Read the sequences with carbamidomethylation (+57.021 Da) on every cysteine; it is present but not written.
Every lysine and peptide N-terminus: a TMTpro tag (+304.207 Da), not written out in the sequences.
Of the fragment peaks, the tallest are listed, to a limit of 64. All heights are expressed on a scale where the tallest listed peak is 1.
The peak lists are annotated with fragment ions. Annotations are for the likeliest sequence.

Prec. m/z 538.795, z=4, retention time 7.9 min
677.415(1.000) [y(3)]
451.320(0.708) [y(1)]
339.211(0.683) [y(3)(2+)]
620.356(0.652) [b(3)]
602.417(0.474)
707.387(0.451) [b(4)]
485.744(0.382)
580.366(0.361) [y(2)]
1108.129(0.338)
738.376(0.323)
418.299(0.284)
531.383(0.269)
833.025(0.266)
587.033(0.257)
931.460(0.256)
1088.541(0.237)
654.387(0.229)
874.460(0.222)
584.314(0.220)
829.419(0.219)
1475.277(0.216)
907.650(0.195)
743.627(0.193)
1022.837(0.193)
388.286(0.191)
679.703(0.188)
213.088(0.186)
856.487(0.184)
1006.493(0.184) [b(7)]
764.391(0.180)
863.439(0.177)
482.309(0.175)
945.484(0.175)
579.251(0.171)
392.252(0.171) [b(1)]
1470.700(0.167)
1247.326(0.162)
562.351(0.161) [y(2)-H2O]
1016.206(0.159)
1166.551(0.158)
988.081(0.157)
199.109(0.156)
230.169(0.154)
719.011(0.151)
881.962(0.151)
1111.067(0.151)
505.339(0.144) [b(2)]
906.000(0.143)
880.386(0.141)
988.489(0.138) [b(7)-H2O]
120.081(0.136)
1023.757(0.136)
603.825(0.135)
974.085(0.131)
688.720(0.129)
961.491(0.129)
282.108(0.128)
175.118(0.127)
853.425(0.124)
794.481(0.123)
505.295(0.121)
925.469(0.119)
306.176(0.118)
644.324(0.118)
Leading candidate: SIDSPDSLENIPEK, near certain
Modified residues: only the fixed ones
Calculated mass: 2151.1556 Da
Bond coverage: 8 of 13
Peptide ends: one end was not made by the enzyme

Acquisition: Species of origin: Homo sapiens. Experimental condition: run type: fraction series; material: spinal cord tissue; extract: high-pH reversed-phase peptide fraction; fraction: 54. Enzyme: trypsin. The peptide ions were fragmented by HCD; the mass spectrometer was Orbitrap Astral.